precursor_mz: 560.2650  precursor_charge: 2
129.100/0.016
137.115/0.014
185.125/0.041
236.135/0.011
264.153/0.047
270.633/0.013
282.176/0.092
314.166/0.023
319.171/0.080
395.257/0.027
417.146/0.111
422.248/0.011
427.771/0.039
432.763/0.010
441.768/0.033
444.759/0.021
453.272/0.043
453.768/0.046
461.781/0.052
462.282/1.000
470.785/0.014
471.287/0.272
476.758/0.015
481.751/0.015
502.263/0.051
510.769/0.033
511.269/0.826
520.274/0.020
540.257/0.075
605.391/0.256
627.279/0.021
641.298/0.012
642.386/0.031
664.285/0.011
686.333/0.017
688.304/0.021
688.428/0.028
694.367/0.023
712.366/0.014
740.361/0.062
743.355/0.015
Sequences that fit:
  S[Phospho]R[Label:13C(6)15N(4)]T[Phospho]PLLPR[Label:13C(6)15N(4)] | 99%
Elemental formula: C29[13C]12H76N6[15N]8O17P2; Intensity explained: 43%; Species: Homo sapiens; Precursor neutral mass: 1118.515 Da
Interpreted peaks:
y1+ 185.125
y2+ 282.176
y3+ 395.257
y5+ 605.391
y7++ 476.758
y6-H3PO4+ 688.428
y7-H3PO4++ 427.771
b2-H3PO4+ 236.135
b3-H3PO4+ 417.146
b5-H3PO4+ 627.279
b6-H3PO4+ 740.361
p-H3PO4++ 511.269

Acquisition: Taxonomy: Homo sapiens. Spectra were acquired on Orbitrap Fusion.